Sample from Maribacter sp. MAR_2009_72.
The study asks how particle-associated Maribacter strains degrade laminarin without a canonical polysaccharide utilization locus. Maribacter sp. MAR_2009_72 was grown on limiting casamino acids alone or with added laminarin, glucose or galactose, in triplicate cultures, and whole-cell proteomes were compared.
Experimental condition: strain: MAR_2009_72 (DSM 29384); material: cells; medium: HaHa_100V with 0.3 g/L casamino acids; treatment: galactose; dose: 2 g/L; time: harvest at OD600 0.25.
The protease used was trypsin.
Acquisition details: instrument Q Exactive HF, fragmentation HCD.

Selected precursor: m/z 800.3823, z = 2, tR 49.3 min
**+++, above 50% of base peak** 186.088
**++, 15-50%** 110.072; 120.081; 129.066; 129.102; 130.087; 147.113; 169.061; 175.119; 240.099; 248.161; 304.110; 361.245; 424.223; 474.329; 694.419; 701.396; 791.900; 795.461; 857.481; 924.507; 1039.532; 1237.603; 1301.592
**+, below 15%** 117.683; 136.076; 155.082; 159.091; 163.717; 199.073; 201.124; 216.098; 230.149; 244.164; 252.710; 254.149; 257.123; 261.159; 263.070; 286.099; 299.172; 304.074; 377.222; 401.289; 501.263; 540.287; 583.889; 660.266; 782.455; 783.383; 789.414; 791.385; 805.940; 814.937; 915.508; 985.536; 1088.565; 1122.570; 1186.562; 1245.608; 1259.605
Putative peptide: GQLDM(+15.99)DETGYLITK
Est. probability: 70%
Other contenders: GQLDM(+15.99)DETGYIITK (confidence 25%)
These differ only by I and L, which have the same mass.
Measured neutral mass: 1598.750 Da
Peak assignments under the best match: y1-H2O at 129.102 | y1-NH3 at 130.087 | Imm-Y at 136.076 | y1 at 147.113 | b2-NH3 at 169.061 | b2 at 186.088 | y2-H2O at 230.149 | y2 at 248.161 | int. DM(+15.99) at 263.070 | b3 at 299.172 | y3 at 361.245 | y4 at 474.329 | y6 at 694.419 | prec-H2O++ at 791.385 | y7 at 795.461 | y8 at 924.507 | y9 at 1039.532 | y10-CH4SO at 1122.570 | y10 at 1186.562 | y11-CH4SO at 1237.603 | y11 at 1301.592